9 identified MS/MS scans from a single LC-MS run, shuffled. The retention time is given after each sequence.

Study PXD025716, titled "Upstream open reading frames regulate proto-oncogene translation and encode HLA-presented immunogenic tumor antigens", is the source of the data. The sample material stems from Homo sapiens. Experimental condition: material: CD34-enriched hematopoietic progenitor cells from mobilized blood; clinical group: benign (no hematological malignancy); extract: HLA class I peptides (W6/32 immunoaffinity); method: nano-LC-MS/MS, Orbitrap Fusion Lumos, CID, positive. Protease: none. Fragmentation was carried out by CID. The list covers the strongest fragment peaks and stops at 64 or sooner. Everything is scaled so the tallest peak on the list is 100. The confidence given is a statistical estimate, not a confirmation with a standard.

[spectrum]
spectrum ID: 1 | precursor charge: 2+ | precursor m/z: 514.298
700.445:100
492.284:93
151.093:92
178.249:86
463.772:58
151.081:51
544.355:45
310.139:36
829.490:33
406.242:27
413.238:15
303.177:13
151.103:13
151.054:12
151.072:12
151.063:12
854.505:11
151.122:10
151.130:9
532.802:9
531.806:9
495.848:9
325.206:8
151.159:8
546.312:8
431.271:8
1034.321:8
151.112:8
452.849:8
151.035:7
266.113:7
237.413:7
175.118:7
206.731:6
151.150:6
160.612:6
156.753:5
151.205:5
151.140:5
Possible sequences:
1. TPEGVIKQR (99%)
Peak labels: 175.118 y1, 303.177 y2, 431.271 y3, 544.355 y4, 700.445 y6, 829.490 y7, 463.772 y8^2, 406.242 y7-H2O^2, 310.139 b3-H2O
tR = 31.0 min

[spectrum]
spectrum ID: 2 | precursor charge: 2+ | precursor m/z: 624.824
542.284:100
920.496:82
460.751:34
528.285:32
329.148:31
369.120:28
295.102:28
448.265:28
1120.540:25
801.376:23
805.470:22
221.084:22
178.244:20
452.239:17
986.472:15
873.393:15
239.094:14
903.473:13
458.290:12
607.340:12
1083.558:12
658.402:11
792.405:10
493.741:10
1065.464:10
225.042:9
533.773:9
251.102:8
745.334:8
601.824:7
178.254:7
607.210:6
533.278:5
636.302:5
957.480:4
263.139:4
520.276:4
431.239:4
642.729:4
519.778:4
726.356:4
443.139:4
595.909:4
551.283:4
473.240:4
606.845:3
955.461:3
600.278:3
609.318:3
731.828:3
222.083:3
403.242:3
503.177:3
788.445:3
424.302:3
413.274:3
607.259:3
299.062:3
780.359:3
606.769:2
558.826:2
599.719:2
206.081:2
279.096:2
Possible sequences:
1. KYRPLFDYF (99%)
Peak labels: 329.148 y2, 801.376 y6, 957.480 y7, 1120.540 y8, 448.265 b3, 658.402 b5, 805.470 b6, 403.242 b6^2, 920.496 b7, 460.751 b7^2, 1083.558 b8, 542.284 b8^2, 431.239 b3-NH3, 788.445 b6-NH3, 903.473 b7-NH3, 452.239 b7-NH3^2, 533.278 b8-H2O^2, 533.773 b8-NH3^2, 251.102 DY-CO internal, 279.096 DY internal, 473.240 PLFD internal, 636.302 PLFDY internal
tR = 69.6 min

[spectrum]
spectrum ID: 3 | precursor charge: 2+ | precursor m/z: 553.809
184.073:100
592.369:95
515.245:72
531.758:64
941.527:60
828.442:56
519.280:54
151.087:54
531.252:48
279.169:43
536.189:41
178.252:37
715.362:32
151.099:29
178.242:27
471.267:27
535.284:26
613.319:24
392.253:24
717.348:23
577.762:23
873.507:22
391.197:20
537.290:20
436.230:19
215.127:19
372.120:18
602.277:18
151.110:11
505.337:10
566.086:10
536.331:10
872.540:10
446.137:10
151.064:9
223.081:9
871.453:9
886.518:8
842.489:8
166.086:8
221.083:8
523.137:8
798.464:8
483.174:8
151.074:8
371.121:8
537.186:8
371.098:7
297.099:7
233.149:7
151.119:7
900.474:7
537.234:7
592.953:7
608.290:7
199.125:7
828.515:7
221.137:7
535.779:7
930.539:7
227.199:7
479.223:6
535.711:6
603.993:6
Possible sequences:
1. TENGLSLILF (99%)
Peak labels: 166.086 y1, 279.169 y2, 392.253 y3, 505.337 y4, 592.369 y5, 515.245 b5, 602.277 b6, 715.362 b7, 828.442 b8, 941.527 b9
tR = 105.4 min

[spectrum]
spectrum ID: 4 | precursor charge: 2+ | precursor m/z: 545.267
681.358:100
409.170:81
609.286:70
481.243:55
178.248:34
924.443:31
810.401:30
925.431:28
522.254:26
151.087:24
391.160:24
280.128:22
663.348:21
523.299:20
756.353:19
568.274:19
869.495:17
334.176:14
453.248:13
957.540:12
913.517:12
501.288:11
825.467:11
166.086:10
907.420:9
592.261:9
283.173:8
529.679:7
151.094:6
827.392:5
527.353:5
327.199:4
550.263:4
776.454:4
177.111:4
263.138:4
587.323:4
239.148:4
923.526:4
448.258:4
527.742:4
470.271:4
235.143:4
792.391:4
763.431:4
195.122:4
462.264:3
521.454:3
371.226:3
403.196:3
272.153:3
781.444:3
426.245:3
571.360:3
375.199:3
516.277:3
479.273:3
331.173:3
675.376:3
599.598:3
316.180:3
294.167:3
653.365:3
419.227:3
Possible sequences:
1. VYAFSIENF (99%)
Peak labels: 166.086 y1, 280.128 y2, 409.170 y3, 522.254 y4, 609.286 y5, 756.353 y6, 827.392 y7, 263.138 b2, 334.176 b3, 481.243 b4, 568.274 b5, 681.358 b6, 810.401 b7, 924.443 b8, 391.160 y3-H2O, 592.261 y5-NH3, 550.263 b5-H2O, 663.348 b6-H2O, 792.391 b7-H2O, 907.420 b8-NH3, 235.143 a2, 453.248 a4, 653.365 a6, 419.227 AFSI internal
tR = 91.3 min

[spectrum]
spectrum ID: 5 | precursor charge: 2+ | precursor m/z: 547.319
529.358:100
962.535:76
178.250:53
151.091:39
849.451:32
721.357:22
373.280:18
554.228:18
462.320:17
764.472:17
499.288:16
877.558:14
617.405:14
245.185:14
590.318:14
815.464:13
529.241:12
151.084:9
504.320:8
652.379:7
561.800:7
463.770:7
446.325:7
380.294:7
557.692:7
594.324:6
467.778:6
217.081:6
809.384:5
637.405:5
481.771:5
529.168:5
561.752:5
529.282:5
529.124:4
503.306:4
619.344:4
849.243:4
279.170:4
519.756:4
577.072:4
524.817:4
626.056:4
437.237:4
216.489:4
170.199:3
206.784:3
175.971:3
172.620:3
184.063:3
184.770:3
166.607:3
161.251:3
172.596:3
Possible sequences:
1. SELFLMKLI (99%)
Peak labels: 245.185 y2, 373.280 y3, 504.320 y4, 617.405 y5, 764.472 y6, 877.558 y7, 217.081 b2, 590.318 b5, 721.357 b6, 849.451 b7, 962.535 b8, 481.771 b8^2
tR = 95.6 min

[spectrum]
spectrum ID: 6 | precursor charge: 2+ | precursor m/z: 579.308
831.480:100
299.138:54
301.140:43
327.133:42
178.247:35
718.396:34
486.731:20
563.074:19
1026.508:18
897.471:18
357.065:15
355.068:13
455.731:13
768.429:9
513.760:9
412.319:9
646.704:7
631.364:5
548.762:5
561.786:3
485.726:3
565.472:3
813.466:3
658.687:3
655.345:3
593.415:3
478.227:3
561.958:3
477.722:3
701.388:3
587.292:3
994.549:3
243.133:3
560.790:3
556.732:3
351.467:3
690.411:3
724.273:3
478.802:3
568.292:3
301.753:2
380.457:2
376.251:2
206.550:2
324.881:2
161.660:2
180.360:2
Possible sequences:
1. YYLSKIEEL (99%)
Peak labels: 631.364 y5, 718.396 y6, 831.480 y7, 994.549 y8, 327.133 b2, 655.345 b5, 768.429 b6, 897.471 b7, 1026.508 b8, 513.760 b8^2, 243.133 y2-H2O, 813.466 y7-H2O, 299.138 a2
tR = 65.9 min

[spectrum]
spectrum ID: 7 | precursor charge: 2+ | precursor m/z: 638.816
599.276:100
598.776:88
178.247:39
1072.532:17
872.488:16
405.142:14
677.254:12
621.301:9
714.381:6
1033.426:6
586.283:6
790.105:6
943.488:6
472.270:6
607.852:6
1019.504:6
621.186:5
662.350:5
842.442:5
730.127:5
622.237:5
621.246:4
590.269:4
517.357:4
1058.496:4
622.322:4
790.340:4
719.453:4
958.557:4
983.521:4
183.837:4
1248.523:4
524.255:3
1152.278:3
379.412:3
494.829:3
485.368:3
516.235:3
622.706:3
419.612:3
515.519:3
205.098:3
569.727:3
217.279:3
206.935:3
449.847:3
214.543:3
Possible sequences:
1. M(+15.99)EQPIKVTEW (99%)
Peak labels: 205.098 y1, 662.350 y5, 872.488 y7, 405.142 b3, 842.442 b7, 943.488 b8, 1072.532 b9, 983.521 y8-NH3
tR = 59.0 min

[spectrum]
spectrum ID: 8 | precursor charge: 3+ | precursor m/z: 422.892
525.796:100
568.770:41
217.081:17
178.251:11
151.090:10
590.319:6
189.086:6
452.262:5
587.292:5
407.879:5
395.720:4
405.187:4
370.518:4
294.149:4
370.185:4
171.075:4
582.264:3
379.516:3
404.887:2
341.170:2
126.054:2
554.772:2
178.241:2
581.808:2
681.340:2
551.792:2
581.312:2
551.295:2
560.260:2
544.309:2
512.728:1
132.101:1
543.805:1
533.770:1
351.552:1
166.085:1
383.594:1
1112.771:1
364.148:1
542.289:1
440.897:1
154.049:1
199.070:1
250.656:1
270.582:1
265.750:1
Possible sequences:
1. SEFLGKRPWF (99%)
Peak labels: 166.085 y1, 395.720 y6^2, 452.262 y7^2, 525.796 y8^2, 590.319 y9^2, 217.081 b2, 364.148 b3, 551.295 b9^2, 581.312 y9-H2O^2, 581.808 y9-NH3^2, 199.070 b2-H2O, 542.289 b9-H2O^2, 189.086 a2, 551.792 b9^2 iso1
tR = 61.9 min

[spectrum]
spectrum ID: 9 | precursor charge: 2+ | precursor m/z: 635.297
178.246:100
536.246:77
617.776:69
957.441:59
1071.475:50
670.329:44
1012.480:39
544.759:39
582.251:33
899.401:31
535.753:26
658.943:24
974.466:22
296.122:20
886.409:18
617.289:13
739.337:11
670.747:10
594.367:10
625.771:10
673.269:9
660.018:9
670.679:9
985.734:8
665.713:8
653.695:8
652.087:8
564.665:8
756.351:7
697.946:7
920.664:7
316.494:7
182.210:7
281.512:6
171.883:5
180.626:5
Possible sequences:
1. QELNDRFANY (99%)
Peak labels: 296.122 y2, 670.329 y5, 899.401 y7, 1012.480 y8, 974.466 b8, 544.759 b9^2, 582.251 b5-H2O, 739.337 b6-NH3, 886.409 b7-NH3, 957.441 b8-NH3, 1071.475 b9-NH3, 535.753 b9-H2O^2, 536.246 b9-NH3^2
tR = 47.6 min